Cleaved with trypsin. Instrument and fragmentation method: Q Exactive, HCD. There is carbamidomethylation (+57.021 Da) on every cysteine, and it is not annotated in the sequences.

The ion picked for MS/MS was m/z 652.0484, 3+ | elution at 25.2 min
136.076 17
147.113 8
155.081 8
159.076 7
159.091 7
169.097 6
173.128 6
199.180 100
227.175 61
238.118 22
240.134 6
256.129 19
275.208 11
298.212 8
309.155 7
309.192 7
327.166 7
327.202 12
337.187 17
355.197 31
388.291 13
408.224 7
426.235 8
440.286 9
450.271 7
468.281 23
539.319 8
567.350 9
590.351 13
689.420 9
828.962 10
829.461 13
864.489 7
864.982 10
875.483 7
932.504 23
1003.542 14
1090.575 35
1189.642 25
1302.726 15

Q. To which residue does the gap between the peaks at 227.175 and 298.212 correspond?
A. The observed gap, 71.037, agrees with the residue mass of alanine (A), 71.037.

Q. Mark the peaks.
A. 147.113 y1; 275.208 y2; 388.291 y3; 590.351 y5; 689.420 y6; 875.483 y8; 932.504 y9; 1003.542 y10; 1090.575 y11; 1189.642 y12; 1302.726 y13; 828.962 y17++; 864.489 y18++; 227.175 b2; 298.212 b3; 199.180 a2; 155.081 int PG; 159.076 int GT; 169.097 int AP; 238.118 int PGT-H2O; 256.129 int PGT; 327.166 int APGT; 355.197 int PGTV; 468.281 int PGTVI; 567.350 int PGTVIV; 829.461 y17++ iso1

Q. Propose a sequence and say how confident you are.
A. IIAPGTVIVSAGGEVSDIKK (prob. 0.99)